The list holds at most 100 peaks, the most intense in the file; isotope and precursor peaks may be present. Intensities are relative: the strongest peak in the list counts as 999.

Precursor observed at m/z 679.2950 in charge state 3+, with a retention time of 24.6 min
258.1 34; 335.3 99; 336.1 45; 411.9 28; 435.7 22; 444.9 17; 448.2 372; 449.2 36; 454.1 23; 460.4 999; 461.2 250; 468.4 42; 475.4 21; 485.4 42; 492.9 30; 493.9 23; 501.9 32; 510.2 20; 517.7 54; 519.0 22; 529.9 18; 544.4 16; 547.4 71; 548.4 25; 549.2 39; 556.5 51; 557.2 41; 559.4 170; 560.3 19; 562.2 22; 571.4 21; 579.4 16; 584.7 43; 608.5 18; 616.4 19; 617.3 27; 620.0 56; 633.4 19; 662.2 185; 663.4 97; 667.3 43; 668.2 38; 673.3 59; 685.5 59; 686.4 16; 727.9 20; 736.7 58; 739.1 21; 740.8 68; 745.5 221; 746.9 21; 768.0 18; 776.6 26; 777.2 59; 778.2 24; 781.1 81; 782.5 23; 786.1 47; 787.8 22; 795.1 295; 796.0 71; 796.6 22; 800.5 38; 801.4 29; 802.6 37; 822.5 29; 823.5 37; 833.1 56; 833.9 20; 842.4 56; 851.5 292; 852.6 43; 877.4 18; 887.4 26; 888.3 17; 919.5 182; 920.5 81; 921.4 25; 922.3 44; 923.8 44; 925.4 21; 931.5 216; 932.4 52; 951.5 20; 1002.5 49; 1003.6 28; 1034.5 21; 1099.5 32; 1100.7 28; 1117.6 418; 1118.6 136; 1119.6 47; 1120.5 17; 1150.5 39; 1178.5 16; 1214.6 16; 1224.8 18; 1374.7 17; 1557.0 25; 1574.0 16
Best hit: KENLAEDSDDPC(+57.02)DVLC(+57.02)R
Match probability: 99%
Mods: carbamidomethylation on C12 and carbamidomethylation on C16; Elemental formula: C80H130N24O34S2; Monoisotopic mass: 2034.8623 Da; Precursor mass error: +0.4 ppm; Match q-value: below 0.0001; From protein: Uncharacterized protein (B2M23_20060, A0AAC9QXQ8); Protein's organism: Eubacterium limosum; Stretches of unproven order: K1-E2
Annotation: 335.3 y2; 448.2 y3; 547.4 y4; 662.2 y5; 822.5 y6; 919.5 y7; 460.4 y7^2+; 1034.5 y8; 517.7 y8^2+; 740.8 y12^2+; 776.6 y13^2+; 833.1 y14^2+; 258.1 b2; 485.4 b4; 556.5 b5; 685.5 b6; 800.5 b7; 887.4 b8; 1002.5 b9; 501.9 b9^2+; 1117.6 b10; 559.4 b10^2+; 1214.6 b11; 745.5 b13^2+; 795.1 b14^2+; 851.5 b15^2+; 931.5 b16^2+; 468.4 b4-NH3; 782.5 b7-H2O; 1099.5 b10-H2O; 449.2 y3 iso1; 548.4 y4 iso1; 663.4 y5 iso1; 686.4 b6 iso1; 888.3 b8 iso1; 920.5 y7 iso1; 1003.6 b9 iso1; 1118.6 b10 iso1

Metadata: Sample from Eubacterium limosum. The sample: strain: ATCC 8486; material: cells; medium: defined medium with 50 mM proline betaine; treatment: growth substrate proline betaine. Digested with trypsin. The measurements were made on Orbitrap Fusion. Fragments were measured at unit resolution, so match them within 0.5 m/z.